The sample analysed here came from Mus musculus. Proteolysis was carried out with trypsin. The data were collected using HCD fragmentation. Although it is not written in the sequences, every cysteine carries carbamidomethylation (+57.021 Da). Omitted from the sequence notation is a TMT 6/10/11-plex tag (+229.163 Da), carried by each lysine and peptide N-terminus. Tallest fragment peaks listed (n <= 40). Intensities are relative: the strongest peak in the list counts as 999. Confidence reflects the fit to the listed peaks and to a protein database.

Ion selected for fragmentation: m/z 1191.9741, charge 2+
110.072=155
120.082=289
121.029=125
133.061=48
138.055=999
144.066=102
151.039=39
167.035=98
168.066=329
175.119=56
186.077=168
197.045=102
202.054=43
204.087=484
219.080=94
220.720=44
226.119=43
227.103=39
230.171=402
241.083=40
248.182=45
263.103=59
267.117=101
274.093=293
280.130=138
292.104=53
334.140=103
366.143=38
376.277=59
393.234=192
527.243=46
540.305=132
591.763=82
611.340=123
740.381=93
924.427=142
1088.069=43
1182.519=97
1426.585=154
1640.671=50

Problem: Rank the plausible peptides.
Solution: YFAES[+79.9663]DEEEDVDFAM[+15.9949]FN [high, 99%]

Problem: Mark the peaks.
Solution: 120.082 imm(F), 133.061 y1, 230.171 intact tag, 263.103 y2-NH3, 280.130 y2, 334.140 internal-DFA, 393.234 b1, 540.305 b2, 611.340 b3, 740.381 b4, 924.427 b6-H3PO4, 1182.519 b8-H3PO4, 1426.585 b10-H3PO4, 1640.671 b12-H3PO4

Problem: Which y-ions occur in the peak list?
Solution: y1 and y2.

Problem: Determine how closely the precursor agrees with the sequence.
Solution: m/z (calc) = 1191.9636; error = +8.8 ppm.

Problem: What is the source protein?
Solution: DNA topoisomerase 2-beta (Top2b, Q64511), residues 1596 to 1612.

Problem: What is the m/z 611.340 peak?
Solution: Ion: b3. m/z: 611.340. Corresponds to the first 3 residues (YFA), charge 1+.